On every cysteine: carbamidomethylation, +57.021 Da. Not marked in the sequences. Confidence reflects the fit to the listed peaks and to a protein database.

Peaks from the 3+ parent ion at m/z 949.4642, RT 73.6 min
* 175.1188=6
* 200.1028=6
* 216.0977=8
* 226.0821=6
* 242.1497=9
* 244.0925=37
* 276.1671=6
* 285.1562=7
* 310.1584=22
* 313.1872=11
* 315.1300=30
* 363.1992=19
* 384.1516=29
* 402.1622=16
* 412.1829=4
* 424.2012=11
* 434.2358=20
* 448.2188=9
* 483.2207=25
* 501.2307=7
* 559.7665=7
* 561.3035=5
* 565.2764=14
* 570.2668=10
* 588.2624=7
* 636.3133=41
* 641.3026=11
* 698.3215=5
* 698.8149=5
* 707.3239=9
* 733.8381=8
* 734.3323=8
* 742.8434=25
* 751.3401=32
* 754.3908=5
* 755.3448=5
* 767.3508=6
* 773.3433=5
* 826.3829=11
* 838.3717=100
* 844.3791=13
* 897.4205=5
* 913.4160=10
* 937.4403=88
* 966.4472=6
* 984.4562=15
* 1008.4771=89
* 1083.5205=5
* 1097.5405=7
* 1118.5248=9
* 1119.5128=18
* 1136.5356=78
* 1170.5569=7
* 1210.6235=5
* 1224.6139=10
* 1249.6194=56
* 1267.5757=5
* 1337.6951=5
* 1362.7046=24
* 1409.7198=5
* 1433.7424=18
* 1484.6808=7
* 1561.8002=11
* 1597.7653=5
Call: NEASVSANASK[Biotin]QALLQAVSDAMASTR (0.90)
Matched intensity: 84%; Bonds covered: 22 of 25; Protein match: Glycylpeptide N-tetradecanoyltransferase (Nmt, O61613); Location: 60-85; Precursor neutral mass: 2845.371 Da
Labelled peaks: y1 (175.12), y2 (276.17), y3 (363.20), y4 (434.24), y5 (565.28), y6 (636.31), y7 (751.34), y8 (838.37), y9 (937.44), y10 (1008.48), y11 (1136.54), y12 (1249.62), y13 (1362.70), y14 (1433.74), y15 (1561.80), b2 (244.09), b3 (315.13), b4 (402.16), b5 (501.23), b6 (588.26), b8 (773.34), b9 (844.38), b12++ (707.32), b13 (1484.68), b13++ (742.84), b14 (1597.77), y11-H2O (1118.52), y11-NH3 (1119.51), y11-H2O++ (559.77), b2-H2O (226.08), b4-H2O (384.15), b5-H2O (483.22), b11-H2O (1267.58), b12-H2O++ (698.32), b12-NH3++ (698.81), b13-H2O++ (733.84), b13-NH3++ (734.33), a2 (216.10), int(QA) (200.10), int(LQ) (242.15), int(QAL) (313.19), int(SK[Biotin]Q) (570.27)

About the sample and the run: The sample derives from Drosophila melanogaster. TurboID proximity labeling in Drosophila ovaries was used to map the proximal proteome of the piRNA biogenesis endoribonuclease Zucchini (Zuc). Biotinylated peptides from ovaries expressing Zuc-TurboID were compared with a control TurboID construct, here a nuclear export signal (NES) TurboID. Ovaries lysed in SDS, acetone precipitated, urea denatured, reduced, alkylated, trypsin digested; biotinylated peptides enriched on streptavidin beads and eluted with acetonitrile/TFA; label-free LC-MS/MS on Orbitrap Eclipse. Recorded for this sample: material: ovary; genotype: transgenic Zucchini-TurboID; treatment: bait: Zucchini-TurboID; extract: streptavidin-enriched biotinylated peptides. The proteins underwent trypsin digestion. Acquisition details: instrument Orbitrap Eclipse, fragmentation HCD.